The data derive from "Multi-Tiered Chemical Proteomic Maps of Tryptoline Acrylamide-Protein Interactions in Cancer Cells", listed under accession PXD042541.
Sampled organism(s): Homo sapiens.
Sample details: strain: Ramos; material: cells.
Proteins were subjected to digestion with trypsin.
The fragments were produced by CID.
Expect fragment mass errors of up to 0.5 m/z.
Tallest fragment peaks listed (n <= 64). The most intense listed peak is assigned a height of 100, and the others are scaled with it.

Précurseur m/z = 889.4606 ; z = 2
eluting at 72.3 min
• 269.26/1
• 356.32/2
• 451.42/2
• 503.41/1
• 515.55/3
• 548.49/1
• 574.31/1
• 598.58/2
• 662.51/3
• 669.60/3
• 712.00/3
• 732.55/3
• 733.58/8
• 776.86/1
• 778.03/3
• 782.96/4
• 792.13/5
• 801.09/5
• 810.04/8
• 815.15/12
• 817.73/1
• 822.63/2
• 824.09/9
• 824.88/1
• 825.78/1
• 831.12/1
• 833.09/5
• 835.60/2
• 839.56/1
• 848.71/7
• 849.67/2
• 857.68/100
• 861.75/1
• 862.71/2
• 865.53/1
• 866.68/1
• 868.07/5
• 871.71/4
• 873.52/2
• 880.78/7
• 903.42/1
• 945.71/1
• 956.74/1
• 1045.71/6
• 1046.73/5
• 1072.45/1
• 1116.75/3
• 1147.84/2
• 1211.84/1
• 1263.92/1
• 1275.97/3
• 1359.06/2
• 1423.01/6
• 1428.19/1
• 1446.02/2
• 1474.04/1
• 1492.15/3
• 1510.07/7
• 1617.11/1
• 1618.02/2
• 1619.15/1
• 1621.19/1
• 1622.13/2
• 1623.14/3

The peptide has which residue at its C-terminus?
Leucine or isoleucine, L/I.

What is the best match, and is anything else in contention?
(tmtpro)-PLM(ox)APSETQFSHL - 99%

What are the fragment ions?
y3 = 356.32, y4 = 503.41, b2 = 515.55, b3 = 662.51, y6 = 732.55, b4 = 733.58, b12-H2O^2+ = 815.15, b12^2+ = 824.09, precursor-H2O^2+ = 880.78, y9 = 1045.71, b7 = 1046.73, y10 = 1116.75, b8 = 1147.84, b9 = 1275.97, b10 = 1423.01, b11 = 1510.07

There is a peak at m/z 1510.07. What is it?
Ion: b11. m/z: 1510.07. Corresponds to the first 11 residues (PLMAPSETQFS), charge 1+.

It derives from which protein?
Germinal center-associated signaling and motility protein (GCSAM, Q8N6F7), residues 166 to 178.